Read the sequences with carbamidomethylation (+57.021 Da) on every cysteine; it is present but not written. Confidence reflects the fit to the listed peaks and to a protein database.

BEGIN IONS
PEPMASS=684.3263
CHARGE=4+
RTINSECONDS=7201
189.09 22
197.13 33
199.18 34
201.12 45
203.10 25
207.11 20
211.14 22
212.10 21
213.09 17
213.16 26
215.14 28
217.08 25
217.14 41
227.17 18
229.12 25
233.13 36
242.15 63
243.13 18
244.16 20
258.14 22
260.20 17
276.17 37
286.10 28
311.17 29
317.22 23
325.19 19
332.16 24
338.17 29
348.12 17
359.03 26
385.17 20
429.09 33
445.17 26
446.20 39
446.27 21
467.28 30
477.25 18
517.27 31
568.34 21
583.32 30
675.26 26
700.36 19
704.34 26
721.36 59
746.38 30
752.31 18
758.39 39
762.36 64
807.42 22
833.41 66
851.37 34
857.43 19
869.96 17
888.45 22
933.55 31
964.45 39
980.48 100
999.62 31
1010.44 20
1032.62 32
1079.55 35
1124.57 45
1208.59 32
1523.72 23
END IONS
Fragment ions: 260.20 = y2 +LK | 317.22 = y3 +G | 583.32 = y5 +HE | 746.38 = y6 +Y | 833.41 = y7 +S | 980.48 = y8 +F | 1079.55 = y9 +V | 1208.59 = y10 +E | 1523.72 = y13 +PSM | 762.36 = y13++ | 276.17 = b2 +FK | 721.36 = b6 | 704.34 = b6-NH3 | 964.45 = b8-NH3 | 332.16 = int. PAY | 348.12 = int. SME | 445.17 = int. EPSM | 446.20 = int. PAYN
Call: FKPAYNPYTEPSMEVFSYHEGLK
Confidence in the match: 99%
Alternatives: none found
Mods: none
Calculated mass: 2733.2785 Da
Precursor mass error: -0.9 ppm
Share of listed intensity explained: 36%
Measured neutral mass: 2733.276 Da
Order taken from the database: F1-K2, P3-N6, P7-E10, P11-M13, H19-E20, L22-K23

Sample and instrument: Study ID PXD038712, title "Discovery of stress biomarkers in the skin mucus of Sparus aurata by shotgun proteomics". This one is from Sparus aurata. Conditions of this sample: material: skin mucus; treatment: hypoxia. The protease here was trypsin. Data were collected on Q Exactive.